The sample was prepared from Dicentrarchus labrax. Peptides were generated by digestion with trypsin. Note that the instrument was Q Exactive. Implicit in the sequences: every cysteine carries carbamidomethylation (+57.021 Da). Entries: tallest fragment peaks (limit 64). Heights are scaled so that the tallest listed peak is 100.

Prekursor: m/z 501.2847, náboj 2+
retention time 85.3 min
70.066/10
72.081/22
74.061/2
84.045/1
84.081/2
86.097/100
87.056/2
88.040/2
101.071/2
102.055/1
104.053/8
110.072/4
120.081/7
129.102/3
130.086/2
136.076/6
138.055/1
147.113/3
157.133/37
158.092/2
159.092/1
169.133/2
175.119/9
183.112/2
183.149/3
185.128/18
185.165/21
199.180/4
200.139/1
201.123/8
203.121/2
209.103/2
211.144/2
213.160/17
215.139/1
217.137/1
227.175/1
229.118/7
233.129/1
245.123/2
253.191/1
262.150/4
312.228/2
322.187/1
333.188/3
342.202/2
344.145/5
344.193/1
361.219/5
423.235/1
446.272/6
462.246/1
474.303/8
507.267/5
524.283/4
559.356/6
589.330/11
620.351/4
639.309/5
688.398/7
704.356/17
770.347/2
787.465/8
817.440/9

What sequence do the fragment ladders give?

A neutral mass of 1000.555 Da follows from the precursor at m/z 501.2847 with charge 2+.

Stepping through the y ions from the C-terminus, beginning from water plus a proton (19.018):
y1 175.119: +156.101 = R
y2 262.150: +87.031 = S
y3 361.219: +99.069 = V
y4 474.303: +113.084 = L/I
y5 589.330: +115.027 = D
y6 704.356: +115.026 = D
y7 817.440: +113.084 = L/I
Interval from the last y ion to the full peptide (MH+): 184.12 = a gap that could be A + L/I

Partial sequence: [184.12 Da]LDDLVSR. Leu and Ile weigh the same, so both are written L.

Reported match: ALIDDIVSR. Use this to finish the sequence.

184.12: AL, 184.121 by calculation
The whole peptide comes to 1000.555 Da, against 1000.555 measured.

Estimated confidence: 99%
Peak identities: 72.081 (Imm-V), 86.097 (Imm-L/I), 88.040 (Imm-D), 157.133 (a_2), 158.092 (y_1-NH3), 175.119 (y_1), 185.128 (b_2), 185.165 (internal IV-CO), 199.180 (internal LI-CO), 201.123 (internal ID-CO), 213.160 (internal IV), 227.175 (internal LI), 229.118 (internal ID), 245.123 (y_2-NH3), 262.150 (y_2), 342.202 (internal LID), 344.145 (internal IDD), 344.193 (y_3-NH3), 361.219 (y_3), 474.303 (y_4), 589.330 (y_5), 704.356 (y_6), 817.440 (y_7)
Looks chimeric with: AHQGLLLMDTTFR/3 at m/z 501.60, with 209.103 (b_2), 322.187 (y_2), 423.235 (y_3), 507.267 (b_5), 524.283 (y_4), 620.351 (b_6), 639.309 (y_5), 770.347 (y_6)